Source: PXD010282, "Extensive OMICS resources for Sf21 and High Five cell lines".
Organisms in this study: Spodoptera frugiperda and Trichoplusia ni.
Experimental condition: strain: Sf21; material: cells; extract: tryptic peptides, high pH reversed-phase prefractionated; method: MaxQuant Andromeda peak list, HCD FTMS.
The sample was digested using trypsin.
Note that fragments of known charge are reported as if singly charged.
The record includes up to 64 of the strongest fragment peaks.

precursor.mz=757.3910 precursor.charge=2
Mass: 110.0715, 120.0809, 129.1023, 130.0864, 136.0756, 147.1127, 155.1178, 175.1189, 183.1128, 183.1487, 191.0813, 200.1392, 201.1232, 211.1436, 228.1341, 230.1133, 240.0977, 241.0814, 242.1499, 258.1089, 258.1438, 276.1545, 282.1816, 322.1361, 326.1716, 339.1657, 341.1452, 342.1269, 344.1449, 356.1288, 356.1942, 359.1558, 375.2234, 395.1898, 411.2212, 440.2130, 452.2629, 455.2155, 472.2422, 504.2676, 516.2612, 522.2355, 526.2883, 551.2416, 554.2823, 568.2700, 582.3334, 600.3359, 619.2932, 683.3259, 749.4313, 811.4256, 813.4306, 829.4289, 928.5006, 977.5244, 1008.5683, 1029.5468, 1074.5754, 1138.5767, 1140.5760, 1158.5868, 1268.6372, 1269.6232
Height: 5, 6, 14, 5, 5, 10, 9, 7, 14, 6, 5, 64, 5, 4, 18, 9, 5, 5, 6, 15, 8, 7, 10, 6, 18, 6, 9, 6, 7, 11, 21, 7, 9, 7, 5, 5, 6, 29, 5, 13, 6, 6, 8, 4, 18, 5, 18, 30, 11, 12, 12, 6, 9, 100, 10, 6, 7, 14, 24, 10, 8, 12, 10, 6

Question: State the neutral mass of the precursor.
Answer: 1512.767 Da, calculated as (m/z − 1.00728) × 2.

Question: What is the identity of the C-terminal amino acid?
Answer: That is lysine (K).

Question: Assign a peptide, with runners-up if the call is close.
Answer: NLQETVPLDEVEK
Probability: 0.99

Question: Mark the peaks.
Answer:
829.43 y7
200.14 a2
455.22 int PLDE
356.19 b3
228.13 b2
326.17 int PLD
554.28 int PLDEV
258.11 int QE
1029.55 y9
183.11 int TV-H2O
129.10 y1-H2O
504.27 y4
683.33 int PLDEVE
1158.59 y10
619.29 y5
928.50 y8
147.11 y1
1268.64 y11-H2O
375.22 y3
341.15 int QET-H2O
230.11 int QE-CO
258.14 y2-H2O
1140.58 y10-H2O
276.15 y2
344.14 int DEV
359.16 int QET
1269.62 y11-NH3
811.43 y7-H2O
242.15 int LQ
339.17 b3-NH3
183.15 int PL-CO
201.12 int TV
472.24 int LQET
568.27 b5-H2O
130.09 y1-NH3
240.10 int QE-H2O
211.14 int PL

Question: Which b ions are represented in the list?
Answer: b2 and b3.

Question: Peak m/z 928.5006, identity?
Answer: You are looking at y8 at m/z 928.5006, which corresponds to the last 8 residues (VPLDEVEK), charge 1+.

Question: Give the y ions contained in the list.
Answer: y1, y2, y3, y4, y5, y7, y8, y9 and y10.